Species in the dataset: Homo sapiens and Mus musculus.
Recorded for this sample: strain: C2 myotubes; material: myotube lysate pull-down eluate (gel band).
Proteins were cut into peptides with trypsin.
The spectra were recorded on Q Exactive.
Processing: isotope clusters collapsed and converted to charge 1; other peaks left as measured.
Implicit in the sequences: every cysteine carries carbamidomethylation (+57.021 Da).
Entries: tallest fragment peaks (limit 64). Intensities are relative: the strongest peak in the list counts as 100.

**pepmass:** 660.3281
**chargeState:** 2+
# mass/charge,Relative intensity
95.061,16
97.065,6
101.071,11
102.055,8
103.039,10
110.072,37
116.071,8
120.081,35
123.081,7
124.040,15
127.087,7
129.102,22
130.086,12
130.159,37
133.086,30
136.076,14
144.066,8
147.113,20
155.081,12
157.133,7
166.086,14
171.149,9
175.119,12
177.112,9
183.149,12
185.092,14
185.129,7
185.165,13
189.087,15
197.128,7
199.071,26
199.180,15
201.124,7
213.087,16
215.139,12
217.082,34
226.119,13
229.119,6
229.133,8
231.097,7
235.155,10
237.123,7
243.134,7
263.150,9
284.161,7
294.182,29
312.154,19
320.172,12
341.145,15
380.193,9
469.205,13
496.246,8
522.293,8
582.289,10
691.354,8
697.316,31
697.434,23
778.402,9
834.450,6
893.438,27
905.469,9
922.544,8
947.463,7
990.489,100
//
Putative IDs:
1. DTIPDQQLDFK (0.99)
Mods: none
Formula: C58H90N14O21
Monoisotopic mass: 1318.6405 Da
Precursor mass error: +0.9 ppm
Matched intensity: 45%
Bonds covered: 7 of 10
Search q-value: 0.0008
Taxon: Mus musculus
Fragment annotation:
| m/z | ion |
|---|---|
| 147.113 | y1 |
| 294.182 | y2 |
| 522.293 | y4 |
| 778.402 | y6 |
| 893.438 | y7 |
| 990.489 | y8 |
| 217.082 | b2 |
| 129.102 | y1-H2O |
| 130.086 | y1-NH3 |
| 199.071 | b2-H2O |
| 312.154 | b3-H2O |
| 189.087 | a2 |
| 341.145 | int(PDQ) |
| 469.205 | int(PDQQ) |
| 582.289 | int(PDQQL) |
| 697.316 | int(PDQQLD) |
| 101.071 | Q immonium |
| 120.081 | F immonium |